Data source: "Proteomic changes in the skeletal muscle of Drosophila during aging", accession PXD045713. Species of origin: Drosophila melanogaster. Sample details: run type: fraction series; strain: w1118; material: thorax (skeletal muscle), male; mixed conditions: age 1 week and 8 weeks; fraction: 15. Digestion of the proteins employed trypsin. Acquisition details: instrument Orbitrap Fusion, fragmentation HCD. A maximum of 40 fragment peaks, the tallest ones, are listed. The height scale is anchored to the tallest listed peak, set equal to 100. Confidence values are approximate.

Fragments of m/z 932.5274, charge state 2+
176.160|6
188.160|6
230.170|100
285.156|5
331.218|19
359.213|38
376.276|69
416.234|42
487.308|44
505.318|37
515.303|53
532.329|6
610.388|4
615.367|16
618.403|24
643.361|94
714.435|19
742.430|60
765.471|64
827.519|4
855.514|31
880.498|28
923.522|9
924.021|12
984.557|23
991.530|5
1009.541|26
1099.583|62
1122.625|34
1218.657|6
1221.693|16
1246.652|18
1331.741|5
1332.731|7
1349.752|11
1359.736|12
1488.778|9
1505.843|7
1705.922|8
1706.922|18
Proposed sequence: (tmt)-EGVQVLEDFLEK(tmt)
How sure: confident, 99%
Precursor mass error: +0.4 ppm | Share of listed intensity explained: 95% | Cleavages seen: 11 of 11 | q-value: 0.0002 | Protein: LD23619p (Ude, Q961C4) | Protein positions: 186-197 | Species: Drosophila melanogaster | Precursor neutral mass: 1863.040 Da | Order taken from the database: none
Peaks accounted for:
176.160|6 [?]
188.160|6 [?]
230.170|100 [cleaved tag]
285.156|5 [internal GVQ]
331.218|19 [a1]
359.213|38 [b1]
376.276|69 [y1]
416.234|42 [b2]
487.308|44 [a3]
505.318|37 [y2]
515.303|53 [b3]
532.329|6 [?]
610.388|4 [?]
615.367|16 [a4]
618.403|24 [y3]
643.361|94 [b4]
714.435|19 [a5]
742.430|60 [b5]
765.471|64 [y4]
827.519|4 [a6]
855.514|31 [b6]
880.498|28 [y5]
923.522|9 [precursor-H2O^2]
924.021|12 [precursor-NH3^2]
984.557|23 [b7]
991.530|5 [y6-H2O]
1009.541|26 [y6]
1099.583|62 [b8]
1122.625|34 [y7]
1218.657|6 [a9]
1221.693|16 [y8]
1246.652|18 [b9]
1331.741|5 [y9-H2O]
1332.731|7 [y9-NH3]
1349.752|11 [y9]
1359.736|12 [b10]
1488.778|9 [b11]
1505.843|7 [y11]
1705.922|8 [?]
1706.922|18 [?]